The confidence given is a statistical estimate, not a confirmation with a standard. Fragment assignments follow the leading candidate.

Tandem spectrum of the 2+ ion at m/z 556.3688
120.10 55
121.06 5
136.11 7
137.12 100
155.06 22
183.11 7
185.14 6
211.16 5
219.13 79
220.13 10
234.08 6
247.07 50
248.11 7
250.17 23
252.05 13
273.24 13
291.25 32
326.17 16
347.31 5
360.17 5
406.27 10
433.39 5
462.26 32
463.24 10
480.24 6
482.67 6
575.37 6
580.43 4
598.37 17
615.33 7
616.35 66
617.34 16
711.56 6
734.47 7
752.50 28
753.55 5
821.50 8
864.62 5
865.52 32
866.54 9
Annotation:
* 155.06 = y1 +K[Label:13C(6)15N(2)]
* 291.25 = y2 +K[Label:13C(6)15N(2)]
* 406.27 = y3 +D
* 616.35 = y5 +PI
* 752.50 = y6 +K[Label:13C(6)15N(2)]
* 865.52 = y7 +I
* 433.39 = y7 2+
* 247.07 = b2 +FV
* 360.17 = b3 +I
* 821.50 = b7
* 137.12 = y1-H2O
* 273.24 = y2-H2O
* 598.37 = y5-H2O
* 734.47 = y6-H2O
* 575.37 = b5-H2O
* 219.13 = a2
* 617.34 = y5 iso1
* 753.55 = y6 iso1
* 866.54 = y7 iso1
Ranked matches:
1. FVIK[Label:13C(6)15N(2)]PIDK[Label:13C(6)15N(2)]K[Label:13C(6)15N(2)] | 99%
Molecular formula: C35[13C]18H90N6[15N]6O12 | Theoretical neutral mass: 1110.7227 Da | Mass error: +0.3 ppm | Explained intensity: 68% | Backbone bonds with an ion: 6 of 8 | Residues whose order the peaks leave open: F1-V2, P5-I6

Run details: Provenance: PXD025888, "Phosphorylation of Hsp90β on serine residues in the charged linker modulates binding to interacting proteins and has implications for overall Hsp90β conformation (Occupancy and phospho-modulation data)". Material from Homo sapiens was analysed. Tandem mass spectra were obtained on Orbitrap Fusion. Fragment m/z values are accurate only to about 0.5.